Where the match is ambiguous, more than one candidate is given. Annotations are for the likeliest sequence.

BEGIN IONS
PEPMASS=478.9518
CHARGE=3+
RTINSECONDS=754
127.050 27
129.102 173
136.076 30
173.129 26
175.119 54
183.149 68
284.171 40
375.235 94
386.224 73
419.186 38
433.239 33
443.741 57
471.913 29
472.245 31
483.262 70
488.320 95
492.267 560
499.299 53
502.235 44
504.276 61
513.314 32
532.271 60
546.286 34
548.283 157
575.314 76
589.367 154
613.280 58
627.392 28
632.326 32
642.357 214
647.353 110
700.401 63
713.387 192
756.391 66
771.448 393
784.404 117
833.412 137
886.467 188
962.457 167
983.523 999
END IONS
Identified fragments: 175.119: y1, 499.299: y4, 627.392: y5, 771.448: y7, 386.224: y7^2, 886.467: y8, 443.741: y8^2, 983.523: y9, 492.267: y9^2, 483.262: y9-H2O^2
Hits:
1) LKPLPDGSKNPLR | almost certain, 99%
Molecular formula: C64H111N19O18 | Matched intensity: 50% | Bonds covered: 6 of 12 | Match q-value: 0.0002 | Neutral mass: 1433.834 Da | Order not shown by the fragments: L1-L4, G7-S8, N10-L12

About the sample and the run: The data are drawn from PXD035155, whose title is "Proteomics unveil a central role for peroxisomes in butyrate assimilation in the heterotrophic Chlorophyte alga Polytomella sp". Derived from Polytomella sp. SAG 198.80. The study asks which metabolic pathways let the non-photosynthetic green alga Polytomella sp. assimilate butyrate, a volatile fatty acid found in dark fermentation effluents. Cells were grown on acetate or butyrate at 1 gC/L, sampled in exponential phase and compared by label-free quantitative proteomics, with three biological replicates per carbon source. Conditions of this sample: strain: SAG 198.80; material: cells; medium: HBP medium with butyrate (1 gC/L); time: exponential growth phase. Proteins were proteolysed with trypsin. Instrument of acquisition: Q Exactive HF.